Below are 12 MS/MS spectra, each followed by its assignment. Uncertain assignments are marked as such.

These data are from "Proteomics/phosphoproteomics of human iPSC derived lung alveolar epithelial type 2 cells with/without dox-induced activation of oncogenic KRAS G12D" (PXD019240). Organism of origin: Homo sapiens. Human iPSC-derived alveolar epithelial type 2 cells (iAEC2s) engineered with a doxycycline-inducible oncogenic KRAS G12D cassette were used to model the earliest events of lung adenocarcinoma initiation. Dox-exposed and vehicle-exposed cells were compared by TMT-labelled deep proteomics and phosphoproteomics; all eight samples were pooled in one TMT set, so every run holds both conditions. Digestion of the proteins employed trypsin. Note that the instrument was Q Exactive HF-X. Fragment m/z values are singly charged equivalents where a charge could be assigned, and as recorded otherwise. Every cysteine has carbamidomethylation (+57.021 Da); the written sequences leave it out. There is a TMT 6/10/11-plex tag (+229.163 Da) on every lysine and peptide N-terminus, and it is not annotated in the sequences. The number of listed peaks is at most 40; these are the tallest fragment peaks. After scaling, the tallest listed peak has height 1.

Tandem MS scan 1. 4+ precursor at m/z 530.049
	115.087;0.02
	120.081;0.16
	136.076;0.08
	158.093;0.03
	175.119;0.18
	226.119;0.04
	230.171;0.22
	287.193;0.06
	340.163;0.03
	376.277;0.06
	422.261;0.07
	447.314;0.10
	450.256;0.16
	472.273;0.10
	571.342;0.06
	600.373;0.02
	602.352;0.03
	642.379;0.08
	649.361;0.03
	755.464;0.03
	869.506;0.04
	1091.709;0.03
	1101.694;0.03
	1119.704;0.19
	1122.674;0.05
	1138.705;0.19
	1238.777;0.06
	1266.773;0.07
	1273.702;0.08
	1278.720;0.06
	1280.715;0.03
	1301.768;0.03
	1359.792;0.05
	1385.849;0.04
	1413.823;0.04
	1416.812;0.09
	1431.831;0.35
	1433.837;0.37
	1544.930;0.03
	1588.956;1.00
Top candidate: NQVALNPQNTVFDAK (prob. 90%)
Modified residues: only the fixed ones | Monoisotopic mass: 2116.1682 Da | Species: Homo sapiens
Matched peaks: imm. F (120.081), cleaved tag (230.171), y1 (376.277), y2 (447.314), b2 (472.273), b3 (571.342), b4 (642.379), b5 (755.464), b6 (869.506)

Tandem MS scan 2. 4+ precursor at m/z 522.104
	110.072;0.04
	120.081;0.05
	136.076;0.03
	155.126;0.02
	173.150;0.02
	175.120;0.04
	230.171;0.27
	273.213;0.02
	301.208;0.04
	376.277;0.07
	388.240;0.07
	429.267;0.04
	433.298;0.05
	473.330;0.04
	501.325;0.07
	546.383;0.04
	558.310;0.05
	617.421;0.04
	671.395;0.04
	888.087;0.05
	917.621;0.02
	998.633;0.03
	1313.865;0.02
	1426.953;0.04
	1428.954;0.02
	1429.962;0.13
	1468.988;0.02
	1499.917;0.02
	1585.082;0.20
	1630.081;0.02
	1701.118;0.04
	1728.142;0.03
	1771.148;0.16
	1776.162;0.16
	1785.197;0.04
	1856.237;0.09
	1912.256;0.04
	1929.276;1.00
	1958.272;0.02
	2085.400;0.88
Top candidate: ASLPGVKKALGK (prob. 99%)
Modified residues: only the fixed ones | Monoisotopic mass: 2084.3857 Da | Species: Homo sapiens
Matched peaks: cleaved tag (230.171), a1 (273.213), b1 (301.208), y1 (376.277), b2 (388.240), y2 (433.298), a3 (473.330), b3 (501.325), y3 (546.383), y4 (617.421), b8 (1468.988), y9 (1585.082), y11 (1785.197), parent (2085.400)

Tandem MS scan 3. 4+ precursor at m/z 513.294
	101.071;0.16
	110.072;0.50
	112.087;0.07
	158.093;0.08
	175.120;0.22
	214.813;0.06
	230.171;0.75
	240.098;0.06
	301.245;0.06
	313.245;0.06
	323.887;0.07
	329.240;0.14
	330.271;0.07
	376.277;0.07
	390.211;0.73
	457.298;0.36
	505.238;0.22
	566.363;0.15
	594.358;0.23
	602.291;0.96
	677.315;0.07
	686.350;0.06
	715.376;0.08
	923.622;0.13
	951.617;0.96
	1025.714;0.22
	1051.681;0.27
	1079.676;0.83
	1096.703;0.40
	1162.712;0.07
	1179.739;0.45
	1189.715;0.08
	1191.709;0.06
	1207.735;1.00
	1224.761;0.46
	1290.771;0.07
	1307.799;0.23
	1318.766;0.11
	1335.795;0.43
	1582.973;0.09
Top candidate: VQHKQQQLPDGTGR (prob. 99%)
Modified residues: only the fixed ones | Monoisotopic mass: 2049.1485 Da | Species: Homo sapiens
Matched peaks: imm. Q (101.071), imm. H (110.072), imm. R-NH3 (112.087), y1-NH3 (158.093), y1 (175.120), cleaved tag (230.171), a1 (301.245), b1 (329.240), y4 (390.211), b2 (457.298), y5 (505.238), a3 (566.363), b3 (594.358), y6 (602.291), y7 (715.376), a4 (923.622), b4 (951.617), a5 (1051.681), b5 (1079.676), a6 (1179.739), b6-H2O (1189.715), b6 (1207.735), a7 (1307.799), b7-NH3 (1318.766), b7 (1335.795)

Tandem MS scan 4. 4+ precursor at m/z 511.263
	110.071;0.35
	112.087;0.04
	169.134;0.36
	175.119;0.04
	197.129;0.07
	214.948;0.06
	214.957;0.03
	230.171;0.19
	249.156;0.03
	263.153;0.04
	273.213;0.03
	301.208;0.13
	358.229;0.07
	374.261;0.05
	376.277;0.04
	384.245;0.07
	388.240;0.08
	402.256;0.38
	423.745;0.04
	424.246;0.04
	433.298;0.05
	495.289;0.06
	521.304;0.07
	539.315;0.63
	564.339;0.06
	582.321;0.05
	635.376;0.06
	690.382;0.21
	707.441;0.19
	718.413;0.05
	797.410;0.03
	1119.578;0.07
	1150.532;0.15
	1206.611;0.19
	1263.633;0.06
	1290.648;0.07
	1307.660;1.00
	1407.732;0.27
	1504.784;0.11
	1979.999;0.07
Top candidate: SAHGTNPASAHM(+15.99)AGMK (prob. 85%)
Modified residues: oxidation on M12 | Monoisotopic mass: 2041.0239 Da | Species: Homo sapiens
Matched peaks: imm. H (110.071), cleaved tag (230.171), b3++ (263.153), y1 (376.277), b2 (388.240), y3 (564.339), b4 (582.321), y4 (635.376), y5-CH4SO (718.413), b6 (797.410)

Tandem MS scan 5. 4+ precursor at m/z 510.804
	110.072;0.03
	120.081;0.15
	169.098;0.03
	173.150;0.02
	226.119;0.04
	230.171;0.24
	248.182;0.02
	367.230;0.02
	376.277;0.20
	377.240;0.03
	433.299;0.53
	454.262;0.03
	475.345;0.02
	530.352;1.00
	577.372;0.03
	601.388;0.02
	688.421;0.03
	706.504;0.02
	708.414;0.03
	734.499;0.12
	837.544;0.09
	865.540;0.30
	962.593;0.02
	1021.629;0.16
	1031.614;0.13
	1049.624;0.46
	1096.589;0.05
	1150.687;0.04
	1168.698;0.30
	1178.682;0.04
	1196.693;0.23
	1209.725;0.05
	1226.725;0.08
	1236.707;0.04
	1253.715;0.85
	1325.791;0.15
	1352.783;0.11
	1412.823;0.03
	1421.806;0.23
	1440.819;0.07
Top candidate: FKMPSFGVSAPGK (prob. 99%)
Modified residues: only the fixed ones | Monoisotopic mass: 2039.1846 Da | Species: Homo sapiens
Matched peaks: imm. F (120.081), internal AP (169.098), internal APG (226.119), cleaved tag (230.171), y1 (376.277), b1 (377.240), y2 (433.299), y3 (530.352), y4 (601.388), y5 (688.421), a2 (706.504), b2 (734.499), a3 (837.544), b3 (865.540), b4 (962.593), a5 (1021.629), b5-H2O (1031.614), b5 (1049.624), a6 (1168.698), b6-H2O (1178.682), b6 (1196.693), b7 (1253.715), b8 (1352.783), b9-H2O (1421.806)

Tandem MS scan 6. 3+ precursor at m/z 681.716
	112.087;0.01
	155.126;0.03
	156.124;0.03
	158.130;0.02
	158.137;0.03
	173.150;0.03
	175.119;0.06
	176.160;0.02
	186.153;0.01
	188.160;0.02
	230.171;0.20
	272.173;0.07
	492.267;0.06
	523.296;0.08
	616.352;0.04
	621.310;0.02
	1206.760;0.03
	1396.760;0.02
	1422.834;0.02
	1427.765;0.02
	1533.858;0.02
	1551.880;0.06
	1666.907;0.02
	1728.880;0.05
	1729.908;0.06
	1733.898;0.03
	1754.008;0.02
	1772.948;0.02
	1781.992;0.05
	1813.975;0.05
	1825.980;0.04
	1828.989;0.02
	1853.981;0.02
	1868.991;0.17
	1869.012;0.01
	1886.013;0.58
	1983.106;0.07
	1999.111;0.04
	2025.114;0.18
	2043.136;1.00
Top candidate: FDESEKTKESR (prob. 90%)
Modified residues: only the fixed ones | Monoisotopic mass: 2042.1253 Da | Species: Homo sapiens
Matched peaks: imm. R-NH3 (112.087), y1 (175.119), cleaved tag (230.171), b2 (492.267), b3 (621.310), y6 (1206.760), y8 (1422.834), y9-H2O (1533.858), y9 (1551.880), y10 (1666.907), a9 (1754.008), b9 (1781.992), b10 (1869.012), parent (2043.136)

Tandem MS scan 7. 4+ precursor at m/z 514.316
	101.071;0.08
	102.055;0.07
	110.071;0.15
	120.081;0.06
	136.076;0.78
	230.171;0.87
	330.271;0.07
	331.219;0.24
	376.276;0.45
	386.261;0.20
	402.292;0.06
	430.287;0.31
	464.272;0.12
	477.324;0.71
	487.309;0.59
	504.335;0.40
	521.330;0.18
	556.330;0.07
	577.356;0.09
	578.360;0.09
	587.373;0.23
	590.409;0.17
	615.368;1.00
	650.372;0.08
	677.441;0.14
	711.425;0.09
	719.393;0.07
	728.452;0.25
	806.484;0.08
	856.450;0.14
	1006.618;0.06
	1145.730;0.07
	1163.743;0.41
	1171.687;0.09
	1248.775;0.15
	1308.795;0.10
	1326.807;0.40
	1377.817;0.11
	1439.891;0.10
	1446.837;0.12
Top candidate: TVGQLYKESLTK (prob. 99%)
Modified residues: only the fixed ones | Monoisotopic mass: 2053.2392 Da | Species: Homo sapiens
Matched peaks: imm. Q (101.071), imm. E (102.055), imm. Y (136.076), cleaved tag (230.171), b1 (331.219), y1 (376.276), a2 (402.292), b2 (430.287), y2 (477.324), b3 (487.309), internal YK (521.330), a4 (587.373), y3 (590.409), b4 (615.368), internal YKE (650.372), y4 (677.441), b5-NH3 (711.425), b5 (728.452), y5 (806.484), y6-H2O (1145.730), y6 (1163.743), b7 (1248.775), y7-H2O (1308.795), y7 (1326.807), b8 (1377.817), y8 (1439.891), b9-H2O (1446.837)

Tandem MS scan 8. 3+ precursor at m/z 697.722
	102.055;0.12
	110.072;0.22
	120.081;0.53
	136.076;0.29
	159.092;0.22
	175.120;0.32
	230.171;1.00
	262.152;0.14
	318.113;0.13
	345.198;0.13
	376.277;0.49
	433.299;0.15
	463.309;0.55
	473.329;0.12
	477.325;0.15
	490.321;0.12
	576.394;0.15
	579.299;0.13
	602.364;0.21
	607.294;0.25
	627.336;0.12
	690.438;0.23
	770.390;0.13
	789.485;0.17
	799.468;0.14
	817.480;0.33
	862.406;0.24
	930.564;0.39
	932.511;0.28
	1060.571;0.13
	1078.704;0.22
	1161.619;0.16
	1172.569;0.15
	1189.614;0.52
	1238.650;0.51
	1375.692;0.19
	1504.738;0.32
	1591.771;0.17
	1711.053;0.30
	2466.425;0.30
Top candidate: EINDCIGGTVLNISK (prob. 90%)
Modified residues: only the fixed ones | Monoisotopic mass: 2090.1447 Da | Species: Homo sapiens
Matched peaks: imm. E (102.055), cleaved tag (230.171), y1 (376.277), y2 (463.309), y3 (576.394), y4 (690.438)

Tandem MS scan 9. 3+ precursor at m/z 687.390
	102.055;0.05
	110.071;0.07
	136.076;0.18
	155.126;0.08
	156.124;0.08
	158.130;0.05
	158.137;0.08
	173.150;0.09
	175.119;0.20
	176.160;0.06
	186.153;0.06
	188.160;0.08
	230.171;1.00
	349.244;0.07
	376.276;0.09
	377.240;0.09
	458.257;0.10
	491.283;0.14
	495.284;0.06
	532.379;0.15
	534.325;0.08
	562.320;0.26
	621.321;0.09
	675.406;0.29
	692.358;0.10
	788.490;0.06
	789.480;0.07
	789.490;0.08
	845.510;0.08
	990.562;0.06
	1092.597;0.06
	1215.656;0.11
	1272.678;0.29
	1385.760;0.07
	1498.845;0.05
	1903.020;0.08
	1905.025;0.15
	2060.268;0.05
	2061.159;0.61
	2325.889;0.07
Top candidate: FNALIGPEAEQEKR (prob. 99%)
Modified residues: only the fixed ones | Monoisotopic mass: 2059.1468 Da | Species: Homo sapiens
Matched peaks: imm. E (102.055), y1 (175.119), cleaved tag (230.171), a1 (349.244), b1 (377.240), b2 (491.283), y6++ (495.284), y2 (532.379), a3 (534.325), b3 (562.320), b4 (675.406), b5 (788.490), y4 (789.480), b6 (845.510), y8 (1215.656), y9 (1272.678), y10 (1385.760), y11 (1498.845)

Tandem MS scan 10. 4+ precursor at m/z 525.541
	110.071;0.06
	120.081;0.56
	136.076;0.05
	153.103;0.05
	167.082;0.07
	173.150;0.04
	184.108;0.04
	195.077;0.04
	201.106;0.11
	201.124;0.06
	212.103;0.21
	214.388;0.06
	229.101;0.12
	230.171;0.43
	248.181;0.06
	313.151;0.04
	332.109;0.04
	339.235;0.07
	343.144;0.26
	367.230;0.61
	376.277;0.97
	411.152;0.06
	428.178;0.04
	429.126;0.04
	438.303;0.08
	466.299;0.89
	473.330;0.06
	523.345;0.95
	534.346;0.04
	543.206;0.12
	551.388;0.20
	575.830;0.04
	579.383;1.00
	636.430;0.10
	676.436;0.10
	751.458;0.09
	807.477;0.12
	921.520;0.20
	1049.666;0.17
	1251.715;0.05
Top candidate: HVIPMNPNTDDLFK (prob. 99%)
Modified residues: only the fixed ones | Monoisotopic mass: 2098.1287 Da | Species: Homo sapiens
Matched peaks: imm. H (110.071), imm. F (120.081), internal NP-CO (184.108), internal PM-CO (201.106), internal NP (212.103), internal PM (229.101), cleaved tag (230.171), internal PNT (313.151), internal TDD (332.109), a1 (339.235), internal PMN (343.144), b1 (367.230), y1 (376.277), internal PNTD (428.178), a2 (438.303), b2 (466.299), y2 (523.345), internal PNTDD (543.206), a3 (551.388), b3 (579.383), y3 (636.430), b4 (676.436), y4 (751.458), b5 (807.477), b6 (921.520)

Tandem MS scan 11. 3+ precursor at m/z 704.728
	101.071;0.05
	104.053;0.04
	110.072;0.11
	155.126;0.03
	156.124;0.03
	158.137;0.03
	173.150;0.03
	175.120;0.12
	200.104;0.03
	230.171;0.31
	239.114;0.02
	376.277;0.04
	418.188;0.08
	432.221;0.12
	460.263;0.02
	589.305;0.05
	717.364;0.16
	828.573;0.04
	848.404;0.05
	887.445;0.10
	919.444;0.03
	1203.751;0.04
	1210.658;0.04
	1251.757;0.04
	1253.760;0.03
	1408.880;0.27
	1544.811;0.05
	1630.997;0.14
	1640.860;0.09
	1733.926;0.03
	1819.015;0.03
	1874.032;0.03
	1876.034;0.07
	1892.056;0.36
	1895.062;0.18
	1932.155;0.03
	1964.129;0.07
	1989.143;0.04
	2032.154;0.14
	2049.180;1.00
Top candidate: KLQAQMKDCM(+15.99)R (prob. 60%); or KLQAQM(+15.99)KDCMR (prob. 25%)
Too few site-determining ions to place the modification firmly.
Species: Homo sapiens
Matched peaks (best match): imm. Q (101.071), imm. M (104.053), y1 (175.120), cleaved tag (230.171), y3-CH4SO (418.188), b3 (828.573), b8 (1630.997)

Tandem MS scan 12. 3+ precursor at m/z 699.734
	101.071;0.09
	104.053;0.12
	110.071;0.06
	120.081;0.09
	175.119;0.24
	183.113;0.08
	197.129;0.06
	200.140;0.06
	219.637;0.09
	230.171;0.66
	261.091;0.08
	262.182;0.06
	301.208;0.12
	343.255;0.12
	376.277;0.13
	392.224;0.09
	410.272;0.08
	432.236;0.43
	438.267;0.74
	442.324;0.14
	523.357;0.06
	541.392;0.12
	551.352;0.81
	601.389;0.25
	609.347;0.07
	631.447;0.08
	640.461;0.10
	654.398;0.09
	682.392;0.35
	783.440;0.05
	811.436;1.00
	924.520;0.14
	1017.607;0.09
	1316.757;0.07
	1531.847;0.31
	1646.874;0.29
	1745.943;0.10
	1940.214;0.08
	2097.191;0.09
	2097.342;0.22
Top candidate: SLNNQFASFIDKVR (prob. 30%); or AHLPTMKSFGTHRR (prob. 25%)
The fragments do not clearly separate these candidates.
Matched peaks (best match): imm. Q (101.071), imm. F (120.081), y1 (175.119), cleaved tag (230.171), y3 (631.447), parent (2097.191)